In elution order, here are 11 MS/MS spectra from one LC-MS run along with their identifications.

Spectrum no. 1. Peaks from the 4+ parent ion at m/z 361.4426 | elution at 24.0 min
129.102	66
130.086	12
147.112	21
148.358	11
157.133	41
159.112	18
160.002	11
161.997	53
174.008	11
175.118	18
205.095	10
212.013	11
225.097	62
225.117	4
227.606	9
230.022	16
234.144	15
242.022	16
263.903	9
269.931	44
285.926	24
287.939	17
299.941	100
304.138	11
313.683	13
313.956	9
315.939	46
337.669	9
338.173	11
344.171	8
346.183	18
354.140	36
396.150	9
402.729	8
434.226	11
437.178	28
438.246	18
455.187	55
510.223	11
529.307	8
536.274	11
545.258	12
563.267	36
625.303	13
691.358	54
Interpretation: SHETLAIKEEASK - 99%
Modified residues: none
Intensity explained: 45%
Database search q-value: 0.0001
Protein's organism: Mus musculus
Residues the ladder does not order: S1-H2, E10-A11
Assigned peaks:
| m/z | ion |
|---|---|
| 129.102 | y1-H2O |
| 225.097 | b2 |
| 455.187 | b4 |
| 691.358 | y6 |
| 354.140 | b3 |
| 563.267 | y5 |
| 437.178 | b4-H2O |
| 147.112 | y1 |
| 346.183 | y6++ |
| 438.246 | y8++ |
| 234.144 | y2 |
| 130.086 | y1-NH3 |
| 545.258 | y5-H2O |
| 434.226 | y4 |
| 337.669 | y6-NH3++ |
| 402.729 | y7++ |

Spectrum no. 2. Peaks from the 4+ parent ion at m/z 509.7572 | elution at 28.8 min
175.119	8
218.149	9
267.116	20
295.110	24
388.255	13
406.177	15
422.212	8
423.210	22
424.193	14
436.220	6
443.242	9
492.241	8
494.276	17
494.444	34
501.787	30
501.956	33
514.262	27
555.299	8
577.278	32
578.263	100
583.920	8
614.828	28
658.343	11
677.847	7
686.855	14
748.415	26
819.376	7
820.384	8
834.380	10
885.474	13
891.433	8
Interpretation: GSKYNNGSTELHSSSVGLAK - 90%
Modified residues: none
Intensity explained: 25%
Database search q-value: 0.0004
Protein's organism: Mus musculus
Residues the ladder does not order: G1-Y4, T9-L11, S13-V16, G17-L18, A19-K20
Assigned peaks:
| m/z | ion |
|---|---|
| 614.828 | y12++ |
| 748.415 | y8 |
| 686.855 | y14++ |
| 885.474 | y9 |
| 388.255 | y4 |
| 658.343 | y13++ |
| 218.149 | y2 |
| 443.242 | y9++ |
| 555.299 | y11-H2O++ |
| 677.847 | y14-H2O++ |
| 436.220 | b4 |

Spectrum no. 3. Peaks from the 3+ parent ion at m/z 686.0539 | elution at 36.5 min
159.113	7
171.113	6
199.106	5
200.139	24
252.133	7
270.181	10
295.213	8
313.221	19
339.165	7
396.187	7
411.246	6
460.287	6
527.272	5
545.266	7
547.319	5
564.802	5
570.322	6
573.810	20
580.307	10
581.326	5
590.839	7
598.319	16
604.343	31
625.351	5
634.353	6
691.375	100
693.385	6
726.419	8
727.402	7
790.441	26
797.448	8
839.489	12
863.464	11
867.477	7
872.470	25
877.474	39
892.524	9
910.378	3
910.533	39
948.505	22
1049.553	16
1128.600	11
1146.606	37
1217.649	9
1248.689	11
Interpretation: AKIPGTGTLAPTASVSGSK(+114.04)AK - 99%
Modified residues: a diglycine remnant of ubiquitin on K19
Intensity explained: 80%
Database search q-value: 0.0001
Protein's organism: Mus musculus
Residues the ladder does not order: A1-K2, P4-T8, K19-K21
Assigned peaks:
| m/z | ion |
|---|---|
| 691.375 | y6 |
| 910.533 | b10 |
| 877.474 | y8 |
| 1146.606 | y11 |
| 604.343 | y5 |
| 790.441 | y7 |
| 872.470 | y18++ |
| 200.139 | b2 |
| 948.505 | y9 |
| 573.810 | y11++ |
| 313.221 | b3 |
| 1049.553 | y10 |
| 839.489 | b9 |
| 1128.600 | y11-H2O |
| 1248.689 | b14-H2O |
| 863.464 | y18-H2O++ |
| 1217.649 | y12 |
| 892.524 | b10-H2O |
| 295.213 | b3-H2O |
| 726.419 | b8 |
| 460.287 | y3 |
| 411.246 | b9-H2O++ |
| 171.113 | int. PT-CO |
| 199.106 | int. PT |
| 581.326 | b13-H2O++ |
| 547.319 | y4 |
| 564.802 | y11-H2O++ |
| 625.351 | b14-NH3++ |

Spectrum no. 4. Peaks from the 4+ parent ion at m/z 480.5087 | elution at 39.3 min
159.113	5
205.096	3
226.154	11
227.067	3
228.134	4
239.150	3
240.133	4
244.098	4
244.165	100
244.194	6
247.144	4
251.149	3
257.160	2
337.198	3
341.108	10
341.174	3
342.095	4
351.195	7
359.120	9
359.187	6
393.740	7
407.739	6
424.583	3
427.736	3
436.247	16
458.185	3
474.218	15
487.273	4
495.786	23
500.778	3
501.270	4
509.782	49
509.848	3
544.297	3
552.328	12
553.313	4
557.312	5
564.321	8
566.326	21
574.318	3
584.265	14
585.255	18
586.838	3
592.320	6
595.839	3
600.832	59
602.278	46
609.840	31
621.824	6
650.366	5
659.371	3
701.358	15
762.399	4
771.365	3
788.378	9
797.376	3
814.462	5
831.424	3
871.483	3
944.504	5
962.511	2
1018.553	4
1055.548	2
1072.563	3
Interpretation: KQLGHHIGFLSVQDDPK - 99%
Modified residues: none
Intensity explained: 75%
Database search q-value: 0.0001
Protein's organism: Mus musculus
Residues the ladder does not order: K1-Q2, L3-H5, P16-K17
Assigned peaks:
| m/z | ion |
|---|---|
| 244.165 | y2 |
| 600.832 | b11-H2O++ |
| 509.782 | b9++ |
| 602.278 | y5 |
| 609.840 | b11++ |
| 566.326 | b10++ |
| 585.255 | y5-NH3 |
| 436.247 | b8++ |
| 474.218 | y4 |
| 584.265 | y5-H2O |
| 226.154 | y2-H2O |
| 788.378 | y7 |
| 359.120 | int. QDD |
| 564.321 | b5 |
| 351.195 | b6++ |
| 407.739 | b7++ |
| 359.187 | y3 |
| 650.366 | b12-H2O++ |
| 557.312 | b10-H2O++ |
| 814.462 | b7 |
| 228.134 | int. VQ |
| 240.133 | b2-NH3 |
| 1018.553 | b9 |
| 501.270 | b9-NH3++ |
| 239.150 | b2-H2O |
| 500.778 | b9-H2O++ |
| 458.185 | int. VQDD |
| 659.371 | b12++ |
| 427.736 | b8-NH3++ |
| 251.149 | int. HI |
| 871.483 | b8 |
| 205.096 | int. GF |
| 257.160 | b2 |

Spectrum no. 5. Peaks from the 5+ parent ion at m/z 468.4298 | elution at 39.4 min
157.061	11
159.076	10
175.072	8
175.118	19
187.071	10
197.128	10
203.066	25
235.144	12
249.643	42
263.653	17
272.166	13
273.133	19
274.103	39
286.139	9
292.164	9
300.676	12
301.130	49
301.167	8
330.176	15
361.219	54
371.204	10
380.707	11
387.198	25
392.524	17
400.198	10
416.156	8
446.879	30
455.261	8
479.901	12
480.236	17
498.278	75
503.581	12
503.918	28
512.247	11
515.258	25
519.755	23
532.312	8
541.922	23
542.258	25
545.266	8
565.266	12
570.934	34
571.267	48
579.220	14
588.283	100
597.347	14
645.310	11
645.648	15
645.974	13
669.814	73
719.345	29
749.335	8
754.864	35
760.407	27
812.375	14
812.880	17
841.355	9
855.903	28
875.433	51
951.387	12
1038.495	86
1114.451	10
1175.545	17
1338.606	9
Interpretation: SGK(+114.04)QLSDAVYHYDYVHSVR - 99%
Modified residues: a diglycine remnant of ubiquitin on K3
Intensity explained: 82%
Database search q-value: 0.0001
Protein's organism: Mus musculus
Residues the ladder does not order: S1-K3, S17-V18
Assigned peaks:
| m/z | ion |
|---|---|
| 588.283 | y9++ |
| 1038.495 | y8 |
| 498.278 | y4 |
| 669.814 | y10++ |
| 361.219 | y3 |
| 875.433 | y7 |
| 301.130 | int. YH |
| 571.267 | y14+++ 13C |
| 249.643 | y4++ |
| 274.103 | int. SDA |
| 754.864 | y12++ |
| 570.934 | y14+++ |
| 446.879 | y10+++ |
| 719.345 | y11++ |
| 855.903 | y14++ |
| 760.407 | y6 |
| 387.198 | b3 |
| 515.258 | b4 |
| 542.258 | y13+++ 13C |
| 203.066 | int. SD |
| 519.755 | y8++ |
| 541.922 | y13+++ |
| 273.133 | int. YH-CO |
| 175.118 | y1 |
| 392.524 | y9+++ |
| 1175.545 | y9 |
| 480.236 | y11+++ 13C |
| 812.880 | y13++ 13C |
| 597.347 | y5 |
| 812.375 | y13++ |
| 579.220 | int. YHYD |
| 503.581 | y12+++ |
| 479.901 | y11+++ |
| 380.707 | y6++ |
| 400.198 | int. VYH |
| 159.076 | int. DA-CO |
| 371.204 | int. K(+114.04)Q |
| 187.071 | int. DA |
| 286.139 | int. DAV |
| 1338.606 | y10 |
| 175.072 | int. SD-CO |
| 416.156 | int. HYD |

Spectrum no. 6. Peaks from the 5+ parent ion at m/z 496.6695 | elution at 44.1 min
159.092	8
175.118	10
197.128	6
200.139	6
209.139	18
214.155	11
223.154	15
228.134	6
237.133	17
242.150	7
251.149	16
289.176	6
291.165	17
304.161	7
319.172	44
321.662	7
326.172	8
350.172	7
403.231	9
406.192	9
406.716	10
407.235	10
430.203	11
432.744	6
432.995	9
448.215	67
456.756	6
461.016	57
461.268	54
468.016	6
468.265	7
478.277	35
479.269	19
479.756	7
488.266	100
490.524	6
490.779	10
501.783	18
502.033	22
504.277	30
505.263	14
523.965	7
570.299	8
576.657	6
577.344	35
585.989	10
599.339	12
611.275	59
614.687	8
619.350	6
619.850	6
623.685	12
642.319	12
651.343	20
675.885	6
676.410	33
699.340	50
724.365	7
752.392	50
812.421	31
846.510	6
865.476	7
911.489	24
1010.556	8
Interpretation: HVAVYHKGRFFKVWLYEGSR - 99%
Modified residues: none
Intensity explained: 26%
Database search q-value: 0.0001
Protein's organism: Mus musculus
Residues the ladder does not order: H1-V2, A3-V4, H6-K12, G18-S19
Assigned peaks:
| m/z | ion |
|---|---|
| 448.215 | y4 |
| 611.275 | y5 |
| 319.172 | y3 |
| 209.139 | a2 |
| 237.133 | b2 |
| 505.263 | y8++ |
| 623.685 | b15+++ |
| 430.203 | y4-H2O |
| 407.235 | b4 |
| 175.118 | y1 |
| 585.989 | b14+++ |
| 159.092 | imm. W |
| 570.299 | b5 |
| 523.965 | b13+++ |
| 724.365 | y6 |

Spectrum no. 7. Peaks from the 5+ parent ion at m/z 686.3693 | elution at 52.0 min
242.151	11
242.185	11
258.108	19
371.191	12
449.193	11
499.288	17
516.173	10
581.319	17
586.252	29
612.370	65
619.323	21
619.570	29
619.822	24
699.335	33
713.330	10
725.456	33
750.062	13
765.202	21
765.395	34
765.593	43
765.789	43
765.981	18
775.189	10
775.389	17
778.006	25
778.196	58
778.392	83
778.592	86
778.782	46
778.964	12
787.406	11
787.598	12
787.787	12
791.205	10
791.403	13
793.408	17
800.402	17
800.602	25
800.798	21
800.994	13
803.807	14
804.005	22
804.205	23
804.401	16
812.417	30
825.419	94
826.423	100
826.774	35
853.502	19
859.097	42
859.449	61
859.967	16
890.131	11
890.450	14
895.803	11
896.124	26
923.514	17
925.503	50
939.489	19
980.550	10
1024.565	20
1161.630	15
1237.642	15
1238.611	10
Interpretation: LKGEALLQTPEC(+57.02)EIKEEGKIHVLILHNC(+57.02)R - 99%
Modified residues: carbamidomethylation on C12 and carbamidomethylation on C28
Intensity explained: 38%
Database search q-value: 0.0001
Protein's organism: Mus musculus
Residues the ladder does not order: L1-K2, G3-A5, P10-E11, C12-I14, E16-I20, N27-R29
Assigned peaks:
| m/z | ion |
|---|---|
| 825.419 | y20+++ |
| 612.370 | b6 |
| 859.449 | y14++ |
| 925.503 | y7 |
| 859.097 | y21+++ |
| 699.335 | y5 |
| 725.456 | b7 |
| 812.417 | y6 |
| 586.252 | y4 |
| 1024.565 | y8 |
| 939.489 | y23+++ |
| 258.108 | int. GEA |
| 853.502 | b8 |
| 499.288 | b5 |
| 581.319 | y9++ |
| 923.514 | y15++ |
| 1161.630 | y9 |
| 1237.642 | y20++ |
| 750.062 | y18+++ |
| 371.191 | int. GEAL |
| 242.185 | b2 |
| 449.193 | y3 |
| 516.173 | int. PEC(+57.02)E |

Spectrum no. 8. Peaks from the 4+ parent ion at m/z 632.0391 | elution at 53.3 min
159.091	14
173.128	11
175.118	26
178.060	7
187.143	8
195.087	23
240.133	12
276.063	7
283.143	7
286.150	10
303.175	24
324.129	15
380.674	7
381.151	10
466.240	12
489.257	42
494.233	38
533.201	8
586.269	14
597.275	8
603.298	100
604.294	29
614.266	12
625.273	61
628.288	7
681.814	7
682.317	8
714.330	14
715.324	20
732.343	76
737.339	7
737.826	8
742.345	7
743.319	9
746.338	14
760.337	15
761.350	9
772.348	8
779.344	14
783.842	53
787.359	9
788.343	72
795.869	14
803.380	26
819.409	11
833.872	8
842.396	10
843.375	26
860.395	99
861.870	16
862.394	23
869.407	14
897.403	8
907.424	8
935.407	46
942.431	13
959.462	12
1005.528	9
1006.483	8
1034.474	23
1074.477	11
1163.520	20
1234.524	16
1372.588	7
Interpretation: GHEGIMYFVEKC(+57.02)DVGAENWQR - 99%
Modified residues: carbamidomethylation on C12
Intensity explained: 82%
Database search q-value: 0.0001
Protein's organism: Mus musculus
Residues the ladder does not order: G1-H2
Assigned peaks:
| m/z | ion |
|---|---|
| 603.298 | y4 |
| 860.395 | y7 |
| 732.343 | y5 |
| 788.343 | b7 |
| 625.273 | b6 |
| 783.842 | b13++ |
| 935.407 | b8 |
| 489.257 | y3 |
| 494.233 | b5 |
| 843.375 | y7-NH3 |
| 803.380 | y6 |
| 175.118 | y1 |
| 303.175 | y2 |
| 1034.474 | b9 |
| 195.087 | b2 |
| 715.324 | y5-NH3 |
| 1163.520 | b10 |
| 1234.524 | y10 |
| 861.870 | b15++ |
| 324.129 | b3 |
| 159.091 | imm. W |
| 714.330 | y5-H2O |
| 869.407 | y14++ |
| 746.338 | y12++ |
| 795.869 | y13++ |
| 586.269 | y4-NH3 |
| 942.431 | y8-NH3 |
| 466.240 | a5 |
| 959.462 | y8 |
| 1074.477 | y9 |
| 286.150 | y2-NH3 |
| 842.396 | y7-H2O |
| 381.151 | b4 |
| 787.359 | y13-NH3++ |
| 737.826 | y12-NH3++ |
| 682.317 | y11++ 13C |
| 533.201 | int. EKC(+57.02)D |
| 1006.483 | a9 |
| 897.403 | b16++ |
| 681.814 | y11++ |
| 737.339 | y12-H2O++ |
| 276.063 | int. C(+57.02)D |

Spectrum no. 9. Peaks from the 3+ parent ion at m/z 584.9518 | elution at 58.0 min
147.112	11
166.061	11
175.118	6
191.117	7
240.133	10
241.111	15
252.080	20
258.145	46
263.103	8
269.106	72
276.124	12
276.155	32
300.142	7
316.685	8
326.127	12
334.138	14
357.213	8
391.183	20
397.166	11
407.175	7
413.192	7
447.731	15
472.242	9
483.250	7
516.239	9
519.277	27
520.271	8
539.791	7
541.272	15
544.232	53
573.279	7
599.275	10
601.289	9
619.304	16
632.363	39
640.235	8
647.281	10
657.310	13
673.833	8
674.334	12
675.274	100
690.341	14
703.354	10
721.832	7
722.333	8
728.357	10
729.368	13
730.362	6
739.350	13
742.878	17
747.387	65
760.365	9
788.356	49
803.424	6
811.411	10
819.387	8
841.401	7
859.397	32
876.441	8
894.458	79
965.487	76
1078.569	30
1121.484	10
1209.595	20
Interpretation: MHGAFMLAFDLKDEK - 99%
Modified residues: none
Intensity explained: 80%
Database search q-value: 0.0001
Protein's organism: Mus musculus
Residues the ladder does not order: none
Assigned peaks:
| m/z | ion |
|---|---|
| 675.274 | b6 |
| 894.458 | y7 |
| 965.487 | y8 |
| 269.106 | b2 |
| 747.387 | y6 |
| 544.232 | b5 |
| 788.356 | b7 |
| 258.145 | y2-H2O |
| 632.363 | y5 |
| 276.155 | y2 |
| 859.397 | b8 |
| 1078.569 | y9 |
| 519.277 | y4 |
| 391.183 | y3 |
| 742.878 | y13++ |
| 241.111 | a2 |
| 447.731 | y7++ |
| 541.272 | y14+++ |
| 334.138 | int. AFD |
| 739.350 | b13++ |
| 729.368 | y6-H2O |
| 326.127 | b3 |
| 397.166 | b4 |
| 147.112 | y1 |
| 647.281 | a6 |
| 811.411 | y14++ |
| 1121.484 | b10 |
| 472.242 | int. DLKD |
| 516.239 | a5 |
| 760.365 | a7 |
| 263.103 | int. FD |
| 316.685 | y5++ |
| 876.441 | y7-H2O |
| 357.213 | int. DLK |
| 483.250 | y8++ |
| 539.791 | y9++ |
| 407.175 | int. GAFM |
| 413.192 | int. HGAF |
| 730.362 | y6-NH3 |

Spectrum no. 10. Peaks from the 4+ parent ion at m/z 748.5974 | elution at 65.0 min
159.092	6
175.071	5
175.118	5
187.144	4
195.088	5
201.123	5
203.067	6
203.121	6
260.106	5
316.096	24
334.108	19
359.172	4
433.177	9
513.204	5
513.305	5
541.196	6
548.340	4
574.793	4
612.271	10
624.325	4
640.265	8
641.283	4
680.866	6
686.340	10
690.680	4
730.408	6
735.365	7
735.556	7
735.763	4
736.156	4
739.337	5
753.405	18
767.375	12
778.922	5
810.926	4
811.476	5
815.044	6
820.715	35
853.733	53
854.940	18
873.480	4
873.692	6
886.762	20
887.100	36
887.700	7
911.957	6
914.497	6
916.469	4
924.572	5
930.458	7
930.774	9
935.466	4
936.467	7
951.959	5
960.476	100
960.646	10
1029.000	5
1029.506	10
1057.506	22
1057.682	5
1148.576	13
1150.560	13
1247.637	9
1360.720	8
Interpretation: DSMVVC(+57.02)WGHPDSDGGSEIINYIVERR - 90%
Modified residues: carbamidomethylation on C6
Intensity explained: 65%
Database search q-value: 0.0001
Protein's organism: Mus musculus
Residues the ladder does not order: D1-S2, D11-S12, G14-R25
Assigned peaks:
| m/z | ion |
|---|---|
| 960.476 | y17++ |
| 853.733 | y22+++ |
| 887.100 | y23+++ 13C |
| 820.715 | y21+++ |
| 316.096 | b3-H2O |
| 1057.506 | y19++ |
| 886.762 | y23+++ |
| 334.108 | b3 |
| 753.405 | y13++ |
| 1150.560 | y20++ |
| 767.375 | y20+++ |
| 686.340 | y18+++ |
| 1029.506 | y18++ 13C |
| 433.177 | b4 |
| 930.458 | y24+++ |
| 203.067 | b2 |
| 541.196 | int. C(+57.02)WGH |
| 159.092 | imm. W |
| 911.957 | y16++ |
| 175.118 | y1 |
| 1029.000 | y18++ |
| 260.106 | int. VC(+57.02) |
| 175.071 | a2 |
| 951.959 | y17-NH3++ |
| 195.088 | int. GH |
| 810.926 | y14++ |

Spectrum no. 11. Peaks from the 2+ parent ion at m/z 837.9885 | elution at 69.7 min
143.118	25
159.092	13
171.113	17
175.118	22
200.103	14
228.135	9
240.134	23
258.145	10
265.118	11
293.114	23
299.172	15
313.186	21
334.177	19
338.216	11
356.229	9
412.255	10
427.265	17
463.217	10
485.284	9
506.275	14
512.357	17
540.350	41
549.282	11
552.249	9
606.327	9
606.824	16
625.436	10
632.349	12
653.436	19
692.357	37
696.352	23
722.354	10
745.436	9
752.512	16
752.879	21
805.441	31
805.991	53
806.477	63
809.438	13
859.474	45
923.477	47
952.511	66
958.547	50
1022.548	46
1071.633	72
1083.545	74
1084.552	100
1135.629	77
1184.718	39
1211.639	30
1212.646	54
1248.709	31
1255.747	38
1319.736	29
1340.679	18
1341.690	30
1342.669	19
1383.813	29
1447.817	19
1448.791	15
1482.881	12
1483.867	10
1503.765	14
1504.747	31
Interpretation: KVQAILVNIFGGIM(+15.99)R - 99%
Modified residues: oxidation on M14
Intensity explained: 51%
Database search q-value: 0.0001
Protein's organism: Mus musculus
Residues the ladder does not order: K1-V2, G11-M14
Assigned peaks:
| m/z | ion |
|---|---|
| 1135.629 | y10 |
| 1071.633 | y10-CH4SO |
| 805.991 | precursor-CH4SO++ |
| 958.547 | y9-CH4SO |
| 923.477 | y8 |
| 1022.548 | y9 |
| 859.474 | y8-CH4SO |
| 540.350 | b5 |
| 1184.718 | y11-CH4SO |
| 1255.747 | y12-CH4SO |
| 1248.709 | y11 |
| 1383.813 | y13-CH4SO |
| 1319.736 | y12 |
| 696.352 | y6 |
| 175.118 | y1 |
| 313.186 | int. QAI |
| 1447.817 | y13 |
| 653.436 | b6 |
| 427.265 | b4 |
| 512.357 | a5 |
| 752.512 | b7 |
| 299.172 | int. VQA |
| 809.438 | y7 |
| 632.349 | y6-CH4SO |
| 1482.881 | y14-CH4SO |
| 549.282 | y5 |
| 338.216 | b3-H2O |
| 625.436 | a6 |
| 412.255 | int. VQAI |
| 356.229 | b3 |
| 228.135 | int. GGI |
| 485.284 | y5-CH4SO |
| 745.436 | y7-CH4SO |
Probable second peptide in the scan: AVYEKMFLWMVTR [z=2] - b2 171.113, b3 334.177, b4 463.217, y4 506.275, y5 692.357, b6 722.354, y6 805.441, y7 952.511, y8 1083.545, y9 1211.639, y10 1340.679

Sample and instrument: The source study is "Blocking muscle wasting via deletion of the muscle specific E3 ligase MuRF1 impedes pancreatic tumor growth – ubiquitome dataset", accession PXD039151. The sample comes from Mus musculus. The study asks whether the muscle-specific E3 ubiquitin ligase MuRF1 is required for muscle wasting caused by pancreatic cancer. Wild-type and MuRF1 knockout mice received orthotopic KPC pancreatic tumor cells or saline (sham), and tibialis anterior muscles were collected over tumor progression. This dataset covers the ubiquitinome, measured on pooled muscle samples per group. Tibialis anterior muscles pooled per group (3-6 mice), proteins extracted and trypsin digested, diGly (K-ε-GG) peptides enriched with the PTMScan Ubiquitin Remnant Motif kit, LC-MS/MS on Orbitrap Fusion Lumos. Enzymatic digestion was performed using trypsin. Data were collected with HCD fragmentation on Orbitrap Fusion Lumos.